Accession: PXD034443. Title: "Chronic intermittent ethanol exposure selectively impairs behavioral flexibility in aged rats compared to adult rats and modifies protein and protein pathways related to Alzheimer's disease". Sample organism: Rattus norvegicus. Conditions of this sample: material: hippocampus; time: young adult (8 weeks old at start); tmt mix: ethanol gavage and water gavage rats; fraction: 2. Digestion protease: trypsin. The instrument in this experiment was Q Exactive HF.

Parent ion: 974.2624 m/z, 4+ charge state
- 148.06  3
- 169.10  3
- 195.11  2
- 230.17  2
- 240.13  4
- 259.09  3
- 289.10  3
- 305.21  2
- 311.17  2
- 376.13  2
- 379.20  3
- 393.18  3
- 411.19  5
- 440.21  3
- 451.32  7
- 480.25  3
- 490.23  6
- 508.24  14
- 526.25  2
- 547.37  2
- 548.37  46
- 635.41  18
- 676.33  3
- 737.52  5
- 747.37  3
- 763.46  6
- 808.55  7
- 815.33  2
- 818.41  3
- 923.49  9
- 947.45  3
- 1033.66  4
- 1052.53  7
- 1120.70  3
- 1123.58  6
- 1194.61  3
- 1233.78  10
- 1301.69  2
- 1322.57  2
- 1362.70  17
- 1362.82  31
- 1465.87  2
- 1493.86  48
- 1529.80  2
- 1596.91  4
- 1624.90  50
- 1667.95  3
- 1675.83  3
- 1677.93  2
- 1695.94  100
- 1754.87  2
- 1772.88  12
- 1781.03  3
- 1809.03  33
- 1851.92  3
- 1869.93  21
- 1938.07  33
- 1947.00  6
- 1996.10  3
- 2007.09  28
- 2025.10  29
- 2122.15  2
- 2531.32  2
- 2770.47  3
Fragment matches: b10 = 1695.94, b9 = 1624.90, b8 = 1493.86, y2 = 548.37, b12 = 1938.07, b11 = 1809.03, b7 = 1362.82, b13 = 2025.10, b13-H2O = 2007.09, y15 = 1869.93, y3 = 635.41, y10 = 1362.70, PPPSE internal = 508.24, y14 = 1772.88, b6 = 1233.78, y5 = 923.49, y6 = 1052.53, b2 = 808.55, y1 = 451.32, y7 = 1123.58, y4 = 763.46, ESPP internal = 411.19, b1 = 737.52, PAA internal = 240.13, b4 = 1033.66, a9 = 1596.91, b5 = 1120.70, a11 = 1781.03, y13 = 1675.83, PAAAE internal = 440.21, AP internal = 169.10, SPPP internal = 379.20, a10 = 1667.95, y15-H2O = 1851.92, y8 = 1194.61, C[Carbamidomethyl]Q internal = 289.10, PAAA internal = 311.17, b10-H2O = 1677.93, a8 = 1465.87, C[Carbamidomethyl]QS internal = 376.13, y14-H2O = 1754.87, b14 = 2122.15, PP internal = 195.11, tag ion = 305.21
Suggested sequence: [TMTpro]-K[TMTpro]APQSLEMMAIESPPPSEPAAAEC[Carbamidomethyl]QSPK[TMTpro]
Estimated confidence: 99%
Modified residues: a TMTpro tag on the N-terminus, a TMTpro tag on K1, carbamidomethylation on C24 and a TMTpro tag on K28; Chemical formula: C150[13C]21H280N36[15N]6O53S3; Monoisotopic mass: 3893.0195 Da; Precursor mass error: +0.3 ppm; Backbone bonds with an ion: 23 of 27; Source protein: Caskin-1 (Caskin1, Q8VHK2); Residues: 623-650; Organism: Rattus norvegicus; Precursor neutral mass: 3893.020 Da